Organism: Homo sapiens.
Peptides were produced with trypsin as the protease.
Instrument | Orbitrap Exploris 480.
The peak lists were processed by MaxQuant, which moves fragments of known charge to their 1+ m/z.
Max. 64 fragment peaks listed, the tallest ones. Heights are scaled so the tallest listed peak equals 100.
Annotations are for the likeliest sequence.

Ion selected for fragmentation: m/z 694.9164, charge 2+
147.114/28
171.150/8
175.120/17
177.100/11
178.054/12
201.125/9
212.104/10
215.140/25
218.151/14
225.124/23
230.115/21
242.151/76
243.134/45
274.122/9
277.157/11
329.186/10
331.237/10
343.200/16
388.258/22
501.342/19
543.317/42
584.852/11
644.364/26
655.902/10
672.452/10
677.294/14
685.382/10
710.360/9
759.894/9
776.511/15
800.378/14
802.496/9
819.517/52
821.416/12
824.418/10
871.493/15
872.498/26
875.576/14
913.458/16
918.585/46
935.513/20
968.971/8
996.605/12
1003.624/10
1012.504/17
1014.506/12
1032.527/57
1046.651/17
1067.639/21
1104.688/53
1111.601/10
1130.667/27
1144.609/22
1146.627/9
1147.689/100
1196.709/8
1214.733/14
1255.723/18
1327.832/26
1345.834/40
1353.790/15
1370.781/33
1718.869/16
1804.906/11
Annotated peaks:
m/z 147.11: y1
m/z 201.13: y2-NH3
m/z 218.15: y2
m/z 225.12: b2-NH3
m/z 242.15: b2
m/z 329.19: internal-TQV
m/z 331.24: y3
m/z 343.20: b3
m/z 388.26: y4
m/z 501.34: y5
m/z 672.45: y6
m/z 802.50: y7-NH3
m/z 819.52: y7
m/z 918.59: y8
m/z 1046.65: y9
m/z 1130.67: y10-NH3
m/z 1147.69: y10
Top candidate: LQTQVFK(+43.01)LGLAK, 0.90
Modifications: carbamylation on K7
Calculated monoisotopic mass: 1387.8187 Da
Matched intensity: 36%
Protein match: Small ribosomal subunit protein uS4 (RPS9, P46781)
Species: Homo sapiens